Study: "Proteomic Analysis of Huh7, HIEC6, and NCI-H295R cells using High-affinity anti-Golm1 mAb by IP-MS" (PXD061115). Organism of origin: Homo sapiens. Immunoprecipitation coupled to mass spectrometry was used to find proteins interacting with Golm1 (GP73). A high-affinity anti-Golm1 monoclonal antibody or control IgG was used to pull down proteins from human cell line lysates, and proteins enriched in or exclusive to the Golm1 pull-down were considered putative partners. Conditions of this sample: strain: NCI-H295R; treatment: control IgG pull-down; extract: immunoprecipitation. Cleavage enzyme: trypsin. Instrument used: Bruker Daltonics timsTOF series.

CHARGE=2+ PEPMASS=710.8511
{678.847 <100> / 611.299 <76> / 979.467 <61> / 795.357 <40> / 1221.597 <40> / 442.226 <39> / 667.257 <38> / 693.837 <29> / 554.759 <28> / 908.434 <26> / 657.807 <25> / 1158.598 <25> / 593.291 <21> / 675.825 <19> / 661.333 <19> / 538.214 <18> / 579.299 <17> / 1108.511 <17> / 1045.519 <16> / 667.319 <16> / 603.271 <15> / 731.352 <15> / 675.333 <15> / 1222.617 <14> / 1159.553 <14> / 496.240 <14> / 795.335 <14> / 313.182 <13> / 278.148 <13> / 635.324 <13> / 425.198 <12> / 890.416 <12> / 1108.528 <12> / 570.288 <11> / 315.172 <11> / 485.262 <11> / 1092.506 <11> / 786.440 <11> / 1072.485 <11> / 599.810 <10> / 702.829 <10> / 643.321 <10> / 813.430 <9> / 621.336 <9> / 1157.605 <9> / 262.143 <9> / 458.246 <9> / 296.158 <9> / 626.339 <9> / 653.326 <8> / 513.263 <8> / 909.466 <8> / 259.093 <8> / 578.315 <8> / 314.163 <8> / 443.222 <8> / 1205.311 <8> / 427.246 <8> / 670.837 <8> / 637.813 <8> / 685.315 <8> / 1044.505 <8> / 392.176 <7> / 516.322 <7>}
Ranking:
1) AQLEALKEEM(+15.99)DK - 0.99
Mods: oxidation on M10
Calculated mass: 1419.6915 Da
Mass error: -2.7 ppm
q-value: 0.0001
Protein: Unconventional myosin-Vb (MYO5B, Q9ULV0)
Residues: 1363-1374
What each peak is: [(262.143, "y2"), (538.214, "y4"), (667.257, "y5"), (795.357, "y6"), (908.434, "y7"), (979.467, "y8"), (1108.511, "y9"), (554.759, "y9^2+"), (1221.597, "y10"), (611.299, "y10^2+"), (675.333, "y11^2+"), (313.182, "b3"), (442.226, "b4"), (513.263, "b5"), (626.339, "b6"), (1159.553, "b10"), (731.352, "y6-CH4SO"), (890.416, "y7-H2O"), (579.299, "y10-CH4SO^2+"), (296.158, "b3-NH3"), (425.198, "b4-NH3"), (496.240, "b5-NH3"), (678.847, "prec-CH4SO^2+")]